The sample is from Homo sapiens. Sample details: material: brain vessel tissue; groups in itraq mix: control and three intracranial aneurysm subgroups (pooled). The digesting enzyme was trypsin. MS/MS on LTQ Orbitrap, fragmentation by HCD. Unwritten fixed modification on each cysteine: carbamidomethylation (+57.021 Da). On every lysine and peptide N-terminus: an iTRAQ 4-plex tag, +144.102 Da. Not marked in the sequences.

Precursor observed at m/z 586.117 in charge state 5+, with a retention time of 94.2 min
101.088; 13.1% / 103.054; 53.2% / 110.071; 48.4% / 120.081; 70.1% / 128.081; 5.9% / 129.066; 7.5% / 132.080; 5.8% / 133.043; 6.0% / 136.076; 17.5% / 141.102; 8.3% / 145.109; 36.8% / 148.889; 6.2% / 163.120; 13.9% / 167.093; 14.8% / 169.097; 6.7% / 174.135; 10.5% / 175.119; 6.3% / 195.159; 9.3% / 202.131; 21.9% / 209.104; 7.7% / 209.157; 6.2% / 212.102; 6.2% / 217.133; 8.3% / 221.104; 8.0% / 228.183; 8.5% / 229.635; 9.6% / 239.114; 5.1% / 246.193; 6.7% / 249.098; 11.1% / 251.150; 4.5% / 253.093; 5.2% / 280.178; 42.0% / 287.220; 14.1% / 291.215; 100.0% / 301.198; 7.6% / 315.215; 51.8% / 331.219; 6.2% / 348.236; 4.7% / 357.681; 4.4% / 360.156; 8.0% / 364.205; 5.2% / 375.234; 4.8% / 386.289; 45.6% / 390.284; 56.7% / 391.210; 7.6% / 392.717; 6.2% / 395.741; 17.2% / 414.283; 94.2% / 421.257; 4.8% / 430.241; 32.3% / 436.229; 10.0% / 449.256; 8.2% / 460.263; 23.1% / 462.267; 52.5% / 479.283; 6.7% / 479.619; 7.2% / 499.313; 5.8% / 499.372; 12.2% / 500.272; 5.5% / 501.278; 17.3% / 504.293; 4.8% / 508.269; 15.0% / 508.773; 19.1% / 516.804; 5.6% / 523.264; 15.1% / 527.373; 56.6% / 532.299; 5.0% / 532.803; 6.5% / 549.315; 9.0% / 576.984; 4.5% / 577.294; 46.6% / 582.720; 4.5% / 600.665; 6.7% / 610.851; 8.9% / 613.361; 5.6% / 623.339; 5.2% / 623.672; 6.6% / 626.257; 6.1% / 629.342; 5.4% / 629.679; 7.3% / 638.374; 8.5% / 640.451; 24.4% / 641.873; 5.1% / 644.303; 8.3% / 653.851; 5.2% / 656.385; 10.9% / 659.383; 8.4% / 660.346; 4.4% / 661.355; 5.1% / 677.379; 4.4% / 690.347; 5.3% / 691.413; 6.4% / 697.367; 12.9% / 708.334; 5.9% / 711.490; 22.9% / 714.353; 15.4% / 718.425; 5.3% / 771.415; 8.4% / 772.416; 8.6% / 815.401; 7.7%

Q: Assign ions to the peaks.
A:
110.07  imm(H)
136.08  imm(Y)
145.11  intact tag
175.12  y1+
209.16  b1++
331.22  b3++
357.68  y6++
375.23  y3+
395.74  b4++
460.26  b5++
462.27  y4+
479.28  b8+++
479.62  b8+++ isotope
516.80  b6++
577.29  y5+
582.72  precursor-NH3^5
629.34  b12+++
629.68  b12+++ isotope
714.35  y6+
718.43  b8++
815.40  y7+

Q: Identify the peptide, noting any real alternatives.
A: KMLEEIMKYEASILTHDSSIR (secure, 99%)